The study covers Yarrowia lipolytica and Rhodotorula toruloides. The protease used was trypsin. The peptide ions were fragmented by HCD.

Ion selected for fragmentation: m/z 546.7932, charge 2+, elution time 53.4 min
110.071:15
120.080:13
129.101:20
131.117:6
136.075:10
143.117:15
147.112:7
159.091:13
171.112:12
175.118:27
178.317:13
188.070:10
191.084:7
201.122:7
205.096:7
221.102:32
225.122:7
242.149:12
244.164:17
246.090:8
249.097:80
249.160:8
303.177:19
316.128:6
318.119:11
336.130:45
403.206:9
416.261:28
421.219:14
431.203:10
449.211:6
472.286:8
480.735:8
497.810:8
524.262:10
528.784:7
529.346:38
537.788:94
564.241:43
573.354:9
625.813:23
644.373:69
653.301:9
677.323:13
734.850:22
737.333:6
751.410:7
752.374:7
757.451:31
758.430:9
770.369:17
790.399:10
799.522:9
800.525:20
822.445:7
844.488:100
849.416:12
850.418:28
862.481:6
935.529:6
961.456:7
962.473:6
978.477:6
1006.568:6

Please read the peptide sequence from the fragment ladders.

A precursor at m/z 546.7932 with charge 2+ means a neutral mass of 1091.572 Da.

y ladder (C-terminus first), start = water + proton (19.018):
y1 175.118: +156.100 = R
y2 303.177: +128.059 = Q
y3 416.261: +113.084 = L/I
y4 529.346: +113.085 = L/I
y5 644.373: +115.027 = D
y6 757.451: +113.078 = L/I
y7 844.488: +87.037 = S
From the final y ion to the full peptide (MH+): 248.09 = a gap that could be M(+15.99) + T

We read the b series from the N-terminus, starting from a proton (1.007):
b2 249.097: +248.090 = a gap that could be M(+15.99) + T
b3 336.130: +87.033 = S
b4 449.211: +113.081 = L/I
b5 564.241: +115.030 = D
b6 677.323: +113.082 = L/I
b7 790.399: +113.076 = L/I
What remains between the final b ion and the whole peptide (MH+, less water)? 284.17 = a gap that could be Q + R

Result: <gap 248.090>SLDLLQR, incomplete where a mass is shown. Leu and Ile weigh the same, so both are written L.

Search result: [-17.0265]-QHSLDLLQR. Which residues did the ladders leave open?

248.090 = [-17.0265]-QH (calculated 248.091)
Whole peptide: calculated 1091.572 Da, measured 1091.572.

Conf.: confident, 99%
Assignments: immonium H (110.07), y1 (175.12), internal-SL (201.12), a2 (221.10), internal-LQ (242.15), b2 (249.10), y2 (303.18), b3-H2O (318.12), b3 (336.13), y3 (416.26), a4 (421.22), b4-H2O (431.20), b4 (449.21), y4 (529.35), precursor-H2O(2+) (537.79), b5 (564.24), y5 (644.37), b6 (677.32), y6 (757.45), b7 (790.40), y7 (844.49)
Another precursor seems to contribute: VASM[+15.9949]C[+125.0477]AIAHQELPK (3+), giving y1 (147.11), b2 (171.11), y2 (244.16), y6 (751.41), y7 (822.45), y8 (935.53), y9 (1006.57)